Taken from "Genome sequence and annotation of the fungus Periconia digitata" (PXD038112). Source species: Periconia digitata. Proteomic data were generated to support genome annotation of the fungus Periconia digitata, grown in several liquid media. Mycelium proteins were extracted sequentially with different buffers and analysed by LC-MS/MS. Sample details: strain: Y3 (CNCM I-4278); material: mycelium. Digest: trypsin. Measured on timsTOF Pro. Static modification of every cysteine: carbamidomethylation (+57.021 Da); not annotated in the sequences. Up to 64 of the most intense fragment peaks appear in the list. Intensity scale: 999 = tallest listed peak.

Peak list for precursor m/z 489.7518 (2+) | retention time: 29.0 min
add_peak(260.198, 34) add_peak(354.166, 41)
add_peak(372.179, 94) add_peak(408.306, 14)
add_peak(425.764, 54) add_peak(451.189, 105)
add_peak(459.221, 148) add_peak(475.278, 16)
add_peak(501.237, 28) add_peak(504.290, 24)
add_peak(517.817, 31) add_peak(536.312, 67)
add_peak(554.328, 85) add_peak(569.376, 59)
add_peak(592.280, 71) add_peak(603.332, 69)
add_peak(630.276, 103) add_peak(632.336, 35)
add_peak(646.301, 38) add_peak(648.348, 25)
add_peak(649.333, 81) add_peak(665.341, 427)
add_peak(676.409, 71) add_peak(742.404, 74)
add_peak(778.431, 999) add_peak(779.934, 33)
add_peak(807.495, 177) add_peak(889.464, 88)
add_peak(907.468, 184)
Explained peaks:
260.198 → y2
536.312 → y4
665.341 → y5
778.431 → y6
907.468 → y7
889.464 → y7-18
Proposed peptide: AELEEFLK
How sure: 99%
Other candidates: none found
PTMs: none
Calculated mass: 977.5070 Da
Precursor error: -18.3 ppm
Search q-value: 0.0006
Species: Periconia digitata
Precursor neutral mass: 977.489 Da
Order taken from the database: E5-F6, L7-K8